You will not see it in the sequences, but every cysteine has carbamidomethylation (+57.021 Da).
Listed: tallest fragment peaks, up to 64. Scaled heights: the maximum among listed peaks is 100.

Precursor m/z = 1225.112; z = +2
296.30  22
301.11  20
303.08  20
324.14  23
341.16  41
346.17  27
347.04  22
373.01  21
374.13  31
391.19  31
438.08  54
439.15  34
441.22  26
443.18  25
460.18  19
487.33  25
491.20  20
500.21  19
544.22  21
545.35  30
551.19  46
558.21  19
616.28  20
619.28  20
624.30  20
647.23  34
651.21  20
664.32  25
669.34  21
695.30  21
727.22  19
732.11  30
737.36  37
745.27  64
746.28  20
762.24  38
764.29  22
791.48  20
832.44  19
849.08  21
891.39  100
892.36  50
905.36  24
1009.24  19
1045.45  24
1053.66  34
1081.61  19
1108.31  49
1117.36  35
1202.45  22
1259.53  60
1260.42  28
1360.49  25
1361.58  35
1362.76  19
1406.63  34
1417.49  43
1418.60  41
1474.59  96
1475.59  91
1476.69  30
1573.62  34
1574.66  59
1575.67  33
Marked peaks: 303.08 -> y3 +GAR, 374.13 -> y4 +A, 487.33 -> y5 +I, 544.22 -> y6 +G, 762.24 -> y7 +W[+31.9898], 891.39 -> y8 +E, 1202.45 -> y11 +PVD, 1259.53 -> y12 +G, 1360.49 -> y13 +T, 1417.49 -> y14 +G, 1474.59 -> y15 +G, 1573.62 -> y16 +V, 341.16 -> b3 +LIN, 664.32 -> b5 +YC, 745.27 -> y7-NH3, 324.14 -> b3-NH3, 647.23 -> b5-NH3, 746.28 -> y7-NH3 isotope, 892.36 -> y8 isotope, 1260.42 -> y12 isotope, 1418.60 -> y14 isotope, 1475.59 -> y15 isotope
Best candidate: LINYCLVVGGTGPVDEW[+31.9898]GIAGAR (prob. 90%)
Modified residues: dioxidation on W17 | Elemental formula: C108H169N29O34S | Calculated monoisotopic mass: 2448.2107 Da | Intensity explained: 45% | Protein match: Phycobilisome protein (Tery_0983, Q117G1) | Taxon: Trichodesmium erythraeum | Observed mass: 2448.209 Da | Stretches of unproven order: L1-N3, Y4-C5, L6-V7, P13-D15, G21-R23

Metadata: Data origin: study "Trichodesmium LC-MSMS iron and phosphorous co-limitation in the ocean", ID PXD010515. The sample comes from Trichodesmium erythraeum IMS101. Experimental condition: strain: IMS101. Digestion of the proteins employed trypsin. The mass spectrometer was Orbitrap Fusion. The fragment scans are low resolution (about ±0.5 m/z).